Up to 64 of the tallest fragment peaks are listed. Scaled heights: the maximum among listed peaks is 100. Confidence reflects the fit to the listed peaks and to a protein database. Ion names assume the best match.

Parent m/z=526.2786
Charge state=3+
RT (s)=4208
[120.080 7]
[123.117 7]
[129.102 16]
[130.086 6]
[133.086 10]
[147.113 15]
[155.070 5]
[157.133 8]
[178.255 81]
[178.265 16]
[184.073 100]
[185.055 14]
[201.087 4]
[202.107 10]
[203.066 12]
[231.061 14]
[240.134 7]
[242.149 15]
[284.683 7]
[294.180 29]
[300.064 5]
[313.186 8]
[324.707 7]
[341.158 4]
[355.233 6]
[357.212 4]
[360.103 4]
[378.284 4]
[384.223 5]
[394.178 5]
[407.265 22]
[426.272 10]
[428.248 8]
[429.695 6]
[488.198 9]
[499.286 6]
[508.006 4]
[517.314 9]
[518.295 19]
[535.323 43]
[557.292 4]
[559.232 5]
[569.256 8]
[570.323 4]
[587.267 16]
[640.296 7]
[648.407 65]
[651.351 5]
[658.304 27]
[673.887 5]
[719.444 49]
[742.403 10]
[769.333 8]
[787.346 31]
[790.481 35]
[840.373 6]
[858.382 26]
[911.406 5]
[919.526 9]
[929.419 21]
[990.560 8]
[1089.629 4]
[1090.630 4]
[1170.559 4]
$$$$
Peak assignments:
- y(1)+, 147.113
- y(2)+, 294.180
- y(3)+, 407.265
- y(4)+, 535.323
- y(5)+, 648.407
- y(5)++, 324.707
- y(6)+, 719.444
- y(7)+, 790.481
- y(8)+, 919.526
- y(9)+, 990.560
- y(10)+, 1089.629
- y(12)++, 673.887
- b(2)+, 231.061
- b(3)+, 360.103
- b(4)+, 488.198
- b(5)+, 587.267
- b(6)+, 658.304
- b(7)+, 787.346
- b(7)++, 394.178
- b(8)+, 858.382
- b(8)++, 429.695
- b(9)+, 929.419
- b(11)+, 1170.559
- y(1)-H2O+, 129.102
- y(1)-NH3+, 130.086
- y(4)-H2O+, 517.314
- y(4)-NH3+, 518.295
- b(5)-H2O+, 569.256
- b(6)-H2O+, 640.296
- b(7)-H2O+, 769.333
- b(8)-H2O+, 840.373
- b(9)-H2O+, 911.406
- a(2)+, 203.066
- internal AE, 201.087
- internal LQ, 242.149
- internal ALQ, 313.186
- internal LQI, 355.233
- internal EKV, 357.212
- internal AALQ, 384.223
- internal ALQI, 426.272
- internal EKVA, 428.248
- immonium F, 120.080
- y(10)+ M+1, 1090.630
Hits:
* DDEKVAEAALQIFK | 0.99
Calculated mass: 1575.8144 Da
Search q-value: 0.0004
Source protein: Sister chromatid cohesion protein PDS5 homolog B (PDS5B, Q9NTI5)
Position in protein: 680-693
Taxon: Homo sapiens
Measured neutral mass: 1575.814 Da
Order not fixed by the main ion series: none

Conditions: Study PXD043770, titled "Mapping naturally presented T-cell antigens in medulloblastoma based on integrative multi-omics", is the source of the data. The sample was sourced from Homo sapiens. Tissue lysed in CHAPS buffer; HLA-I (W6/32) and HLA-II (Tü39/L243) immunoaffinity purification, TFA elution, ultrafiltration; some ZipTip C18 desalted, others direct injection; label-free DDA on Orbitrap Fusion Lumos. Sample details: material: brain tumor tissue; clinical group: medulloblastoma; extract: HLA class II immunoprecipitation (Tü39 and L243). The spectra come from peptides that were not subjected to protease digestion. Tandem mass spectra were obtained on Orbitrap Fusion Lumos by means of HCD fragmentation.